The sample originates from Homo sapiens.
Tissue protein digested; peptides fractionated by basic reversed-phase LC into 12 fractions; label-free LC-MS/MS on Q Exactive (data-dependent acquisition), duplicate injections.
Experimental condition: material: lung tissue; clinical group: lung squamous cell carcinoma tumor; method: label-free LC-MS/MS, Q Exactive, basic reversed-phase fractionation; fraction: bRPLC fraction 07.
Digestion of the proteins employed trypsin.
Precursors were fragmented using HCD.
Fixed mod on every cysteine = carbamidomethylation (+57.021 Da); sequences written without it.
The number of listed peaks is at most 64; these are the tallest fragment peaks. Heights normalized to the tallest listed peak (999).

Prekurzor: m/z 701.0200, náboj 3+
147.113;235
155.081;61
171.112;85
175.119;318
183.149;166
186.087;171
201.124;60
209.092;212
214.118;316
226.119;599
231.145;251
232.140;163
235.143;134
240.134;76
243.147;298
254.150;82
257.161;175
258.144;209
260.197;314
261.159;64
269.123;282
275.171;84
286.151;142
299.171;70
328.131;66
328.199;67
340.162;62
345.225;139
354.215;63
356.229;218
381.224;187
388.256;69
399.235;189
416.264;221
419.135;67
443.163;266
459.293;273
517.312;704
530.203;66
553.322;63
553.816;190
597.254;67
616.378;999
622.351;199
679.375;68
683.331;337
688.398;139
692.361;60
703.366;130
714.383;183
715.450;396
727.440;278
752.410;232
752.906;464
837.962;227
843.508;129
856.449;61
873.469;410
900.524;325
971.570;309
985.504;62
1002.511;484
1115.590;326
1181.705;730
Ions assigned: 175.119 -> y1; 214.118 -> b2; 232.140 -> y2; 328.199 -> y3-NH3; 345.225 -> y3; 399.235 -> y4-NH3; 416.264 -> y4; 419.135 -> internal GSCN; 517.312 -> y5; 616.378 -> y6; 715.450 -> y7; 843.508 -> y8; 900.524 -> y9; 971.570 -> y10; 1181.705 -> y12
Suggested sequence: [Carbamyl]-GLCGSCNKPIAGQVVTALGR (confidence 90%)
Chemical formula: C86H149N29O28S2
Matched intensity: 36%
Bond coverage: 12 of 19
Residues whose order the peaks leave open: G1-L2, C3-K8, P9-I10